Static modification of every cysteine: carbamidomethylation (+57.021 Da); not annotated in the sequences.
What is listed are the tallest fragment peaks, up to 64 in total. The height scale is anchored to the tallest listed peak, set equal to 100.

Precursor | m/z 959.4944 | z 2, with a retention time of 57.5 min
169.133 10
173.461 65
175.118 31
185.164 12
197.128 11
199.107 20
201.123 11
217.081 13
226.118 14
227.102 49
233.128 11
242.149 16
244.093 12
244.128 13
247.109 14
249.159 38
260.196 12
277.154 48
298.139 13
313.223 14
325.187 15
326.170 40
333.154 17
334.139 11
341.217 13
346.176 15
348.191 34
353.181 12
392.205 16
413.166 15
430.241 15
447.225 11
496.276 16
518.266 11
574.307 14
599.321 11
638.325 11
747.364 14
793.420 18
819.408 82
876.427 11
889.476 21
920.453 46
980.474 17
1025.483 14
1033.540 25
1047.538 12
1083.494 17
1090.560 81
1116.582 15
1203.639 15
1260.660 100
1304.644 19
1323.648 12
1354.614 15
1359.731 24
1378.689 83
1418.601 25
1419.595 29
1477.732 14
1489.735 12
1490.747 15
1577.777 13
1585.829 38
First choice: FGQPEVGLGITPGFGGTQR [0.99]
PTMs: none
Precursor error: -0.1 ppm
Intensity explained: 37%
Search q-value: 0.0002
Assignments: 1260.660 (y13); 819.408 (y8); 1090.560 (y11); 920.453 (y9); 326.170 (internal-PEV); 1585.829 (y16); 175.118 (y1); 1033.540 (y10); 1359.731 (y14); 793.420 (y16 2+); 333.154 (b3); 496.276 (internal-PEVGL); 1203.639 (y12); 341.217 (internal-GLGI); 518.266 (y5)

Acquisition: Digestion enzyme: trypsin. MS instrument: Orbitrap Fusion | fragmentation: HCD.